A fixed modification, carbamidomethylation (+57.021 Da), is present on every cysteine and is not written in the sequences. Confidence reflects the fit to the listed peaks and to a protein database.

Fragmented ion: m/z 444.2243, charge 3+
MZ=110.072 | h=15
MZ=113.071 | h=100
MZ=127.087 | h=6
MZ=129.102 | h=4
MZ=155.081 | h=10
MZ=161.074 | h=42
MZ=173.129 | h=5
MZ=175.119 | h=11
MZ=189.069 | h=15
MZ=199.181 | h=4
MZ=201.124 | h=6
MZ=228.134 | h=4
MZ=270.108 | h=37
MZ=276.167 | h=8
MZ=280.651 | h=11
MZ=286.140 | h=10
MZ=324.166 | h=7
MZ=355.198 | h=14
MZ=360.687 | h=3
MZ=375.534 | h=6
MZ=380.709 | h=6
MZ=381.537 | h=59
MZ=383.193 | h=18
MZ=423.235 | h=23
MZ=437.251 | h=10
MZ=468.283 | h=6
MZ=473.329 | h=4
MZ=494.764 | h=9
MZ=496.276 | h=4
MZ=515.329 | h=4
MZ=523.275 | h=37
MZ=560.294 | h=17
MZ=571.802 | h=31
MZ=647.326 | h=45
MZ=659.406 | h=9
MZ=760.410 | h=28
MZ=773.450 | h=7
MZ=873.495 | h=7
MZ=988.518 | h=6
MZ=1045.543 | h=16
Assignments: 110.072 imm. H | 127.087 int. PG-CO | 155.081 int. PG | 161.074 a2+ | 173.129 int. LS-CO | 175.119 y1+ | 189.069 b2+ | 201.124 int. LS | 270.108 int. PGD | 276.167 y2+ | 280.651 y4++ | 286.140 int. GDL | 324.166 y5++ | 380.709 y6++ | 381.537 y10+++ | 383.193 int. PGDL | 423.235 y3+ | 437.251 y7++ | 494.764 y8++ | 496.276 int. PGDLL | 523.275 y9++ | 560.294 y4+ | 571.802 y10++ | 647.326 y5+ | 760.410 y6+ | 873.495 y7+ | 988.518 y8+ | 1045.543 y9+
ID: GMPGDLLSHFTR, probability 99%
Formula: C58H91N17O17S; Theoretical neutral mass: 1329.6500 Da; Precursor mass error: +0.8 ppm; Intensity explained: 75%; Bond coverage: 10 of 11; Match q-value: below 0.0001; Protein: ATP-dependent RNA helicase DeaD (deaD, A0A6L9JST2); Location: 531-542; Organism: Photorhabdus laumondii; Precursor neutral mass: 1329.651 Da; Residues the ladder does not order: G1-M2

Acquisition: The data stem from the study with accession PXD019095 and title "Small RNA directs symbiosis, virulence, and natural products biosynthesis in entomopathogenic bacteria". Biological source: Photorhabdus laumondii. The protease used was trypsin. Tandem mass spectra were obtained on Q Exactive.